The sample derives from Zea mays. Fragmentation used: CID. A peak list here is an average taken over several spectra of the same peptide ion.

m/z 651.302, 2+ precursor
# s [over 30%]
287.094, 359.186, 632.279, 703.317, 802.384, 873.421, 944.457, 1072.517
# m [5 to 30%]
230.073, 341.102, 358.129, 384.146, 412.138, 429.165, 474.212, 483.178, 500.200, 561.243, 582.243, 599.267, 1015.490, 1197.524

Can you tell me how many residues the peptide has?
Residue count: 14.

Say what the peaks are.
230.073: b2; 287.094: b3; 341.102: b4-NH3; 358.129: b4; 359.186: y3; 412.138: b5-NH3; 429.165: b5; 474.212: y4; 483.178: b6-NH3; 500.200: b6; 561.243: y5; 582.243: b7-NH3; 599.267: b7; 632.279: y6; 703.317: y7; 802.384: y8; 873.421: y9; 944.457: y10; 1015.490: y11; 1072.517: y12

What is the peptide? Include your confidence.
NDGAAAVAASDPDK
Match confidence: 99%

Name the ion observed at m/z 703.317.
The annotation at m/z 703.317 is y7, which stands for the last 7 residues (AASDPDK), charge 1+.

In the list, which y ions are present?
y3, y4, y5, y6, y7, y8, y9, y10, y11 and y12.